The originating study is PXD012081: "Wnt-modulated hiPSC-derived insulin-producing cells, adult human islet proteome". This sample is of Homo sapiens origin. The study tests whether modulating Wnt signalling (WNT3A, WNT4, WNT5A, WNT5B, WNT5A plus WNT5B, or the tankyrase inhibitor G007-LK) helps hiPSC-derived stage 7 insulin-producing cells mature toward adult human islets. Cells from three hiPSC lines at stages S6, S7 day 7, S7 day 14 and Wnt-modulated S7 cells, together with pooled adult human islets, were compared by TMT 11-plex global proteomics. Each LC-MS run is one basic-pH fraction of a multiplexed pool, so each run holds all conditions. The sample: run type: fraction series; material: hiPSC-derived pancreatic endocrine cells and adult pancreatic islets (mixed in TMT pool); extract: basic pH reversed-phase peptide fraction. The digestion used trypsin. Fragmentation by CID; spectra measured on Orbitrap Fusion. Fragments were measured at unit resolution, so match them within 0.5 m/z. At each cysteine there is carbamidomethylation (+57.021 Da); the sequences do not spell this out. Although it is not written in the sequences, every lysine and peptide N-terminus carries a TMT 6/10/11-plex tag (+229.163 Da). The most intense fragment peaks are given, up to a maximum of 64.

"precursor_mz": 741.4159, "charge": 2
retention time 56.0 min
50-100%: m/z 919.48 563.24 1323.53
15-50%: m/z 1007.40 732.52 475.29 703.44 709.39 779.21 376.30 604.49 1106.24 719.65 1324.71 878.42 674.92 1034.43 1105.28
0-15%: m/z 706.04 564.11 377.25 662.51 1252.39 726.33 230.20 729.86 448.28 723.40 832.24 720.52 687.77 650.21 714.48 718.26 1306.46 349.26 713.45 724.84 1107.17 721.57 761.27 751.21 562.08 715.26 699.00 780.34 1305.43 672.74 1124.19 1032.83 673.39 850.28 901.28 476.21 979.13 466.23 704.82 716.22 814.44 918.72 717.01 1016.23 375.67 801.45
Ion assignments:
y1 376.30
y2 475.29
y3 604.49
y4 703.44
y6 919.48
y7 1034.43
y8 1105.28
b2 448.28
b3 563.24
b4 650.21
b5 779.21
b6 878.42
b7 1007.40
y5-H2O 814.44
b5-H2O 761.27
a1 349.26
parent-H2O++ 732.52
y2 iso1 476.21
b3 iso1 564.11
b5 iso1 780.34
Best candidate: FAN[Deamidated]SEVEVK, firm, 99%
Molecular formula: C61[13C]8H110N12[15N]2O21; Theoretical neutral mass: 1480.8179 Da; Precursor error: -0.4 ppm; Bonds covered: 8 of 8; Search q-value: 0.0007; Measured neutral mass: 1480.817 Da